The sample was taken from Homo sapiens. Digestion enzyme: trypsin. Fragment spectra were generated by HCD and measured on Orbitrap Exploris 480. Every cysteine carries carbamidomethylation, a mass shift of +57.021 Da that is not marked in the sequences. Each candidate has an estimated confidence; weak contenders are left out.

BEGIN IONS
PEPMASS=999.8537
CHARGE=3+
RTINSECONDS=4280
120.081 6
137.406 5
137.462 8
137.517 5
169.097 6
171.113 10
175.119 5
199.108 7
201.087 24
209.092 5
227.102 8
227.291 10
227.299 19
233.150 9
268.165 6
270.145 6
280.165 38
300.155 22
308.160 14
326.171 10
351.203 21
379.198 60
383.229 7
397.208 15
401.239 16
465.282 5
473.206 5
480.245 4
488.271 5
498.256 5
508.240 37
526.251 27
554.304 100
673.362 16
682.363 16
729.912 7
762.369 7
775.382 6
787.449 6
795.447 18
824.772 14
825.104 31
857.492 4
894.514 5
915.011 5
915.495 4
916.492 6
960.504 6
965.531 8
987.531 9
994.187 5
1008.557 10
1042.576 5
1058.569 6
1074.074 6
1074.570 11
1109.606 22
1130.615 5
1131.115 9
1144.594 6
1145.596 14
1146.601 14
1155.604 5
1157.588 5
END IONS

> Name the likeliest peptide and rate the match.
EPVAEPDIM[+15.9949]ATNGVVHVITNVLQPPANR
Confidence in the match: almost certain
Lower-ranked matches: nothing close

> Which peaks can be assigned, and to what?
[(175.12, "y1"), (554.30, "y5"), (682.36, "y6"), (795.45, "y7"), (894.51, "y8"), (1008.56, "y9"), (1109.61, "y10"), (729.91, "y13++"), (857.49, "y16++"), (1074.07, "y20++"), (1130.62, "y21++"), (227.10, "b2"), (326.17, "b3"), (397.21, "b4"), (526.25, "b5"), (209.09, "b2-H2O"), (308.16, "b3-H2O"), (379.20, "b4-H2O"), (508.24, "b5-H2O"), (199.11, "a2"), (498.26, "a5"), (994.19, "p-NH3+++"), (169.10, "PA internal"), (171.11, "VA internal"), (201.09, "AE internal"), (268.17, "PVA internal"), (300.16, "VAE internal"), (473.21, "PDIM[+15.9949] internal"), (1074.57, "y20++ M+1"), (1131.12, "y21++ M+1")]

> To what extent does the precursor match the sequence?
The expected m/z is 999.8536, making the error +0.1 ppm.

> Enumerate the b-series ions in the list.
b2, b3, b4 and b5.

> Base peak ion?
The ion y5 accounts for m/z 554.304: the last 5 residues (PPANR), charge 1+.

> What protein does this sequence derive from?
Transforming growth factor-beta-induced protein ig-h3 (TGFBI, Q15582), residues 611 to 638.